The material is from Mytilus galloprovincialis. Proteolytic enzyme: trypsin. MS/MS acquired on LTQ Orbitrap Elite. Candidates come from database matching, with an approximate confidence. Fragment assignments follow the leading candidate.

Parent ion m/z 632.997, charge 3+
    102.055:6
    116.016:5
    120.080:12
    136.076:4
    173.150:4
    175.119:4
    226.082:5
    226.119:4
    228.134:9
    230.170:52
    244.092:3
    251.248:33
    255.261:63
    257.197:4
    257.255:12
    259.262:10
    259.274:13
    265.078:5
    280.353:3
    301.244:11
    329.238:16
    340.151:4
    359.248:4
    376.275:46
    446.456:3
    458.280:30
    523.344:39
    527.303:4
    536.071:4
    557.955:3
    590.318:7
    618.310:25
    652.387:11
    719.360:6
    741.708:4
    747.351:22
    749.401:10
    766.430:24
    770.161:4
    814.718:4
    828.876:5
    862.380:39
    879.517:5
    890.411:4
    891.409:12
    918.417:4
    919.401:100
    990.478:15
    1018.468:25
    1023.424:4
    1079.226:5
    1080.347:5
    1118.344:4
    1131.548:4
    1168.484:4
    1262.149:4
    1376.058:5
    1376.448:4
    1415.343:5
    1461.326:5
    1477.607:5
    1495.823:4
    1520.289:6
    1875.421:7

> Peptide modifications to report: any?
Yes, as follows: a TMT 6/10/11-plex tag on the N-terminus, carbamidomethylation on C3, deamidation on N5 and a TMT 6/10/11-plex tag on K12.

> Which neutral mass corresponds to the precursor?
It comes to 1895.969 Da, via (m/z − 1.00728) × 3.

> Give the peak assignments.
| m/z | ion |
|---|---|
| 102.055 | Imm-E |
| 120.080 | Imm-F |
| 226.082 | int(NE-H2O) |
| 228.134 | int(LN) |
| 230.170 | intact tag |
| 244.092 | int(NE) |
| 301.244 | a1 |
| 329.238 | b1 |
| 359.248 | y1-NH3 |
| 376.275 | y1 |
| 458.280 | b2 |
| 523.344 | y2 |
| 590.318 | a3 |
| 618.310 | b3 |
| 652.387 | y3 |
| 719.360 | a4 |
| 747.351 | b4 |
| 749.401 | y4-NH3 |
| 766.430 | y4 |
| 862.380 | b5 |
| 879.517 | y5 |
| 891.409 | a6 |
| 919.401 | b6 |
| 990.478 | a7 |
| 1018.468 | b7 |
| 1131.548 | b8 |

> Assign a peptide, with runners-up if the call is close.
* (+229.16)-VEC(+57.02)EN(+0.98)GVLNEFK(+229.16)	0.99

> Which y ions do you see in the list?
y1, y2, y3, y4 and y5.

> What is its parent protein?
Uncharacterized protein (MGAL_10B069471, A0A8B6C1E0), residues 109 to 120.

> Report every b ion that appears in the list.
b1, b2, b3, b4, b5, b6, b7 and b8.

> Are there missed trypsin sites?
None present.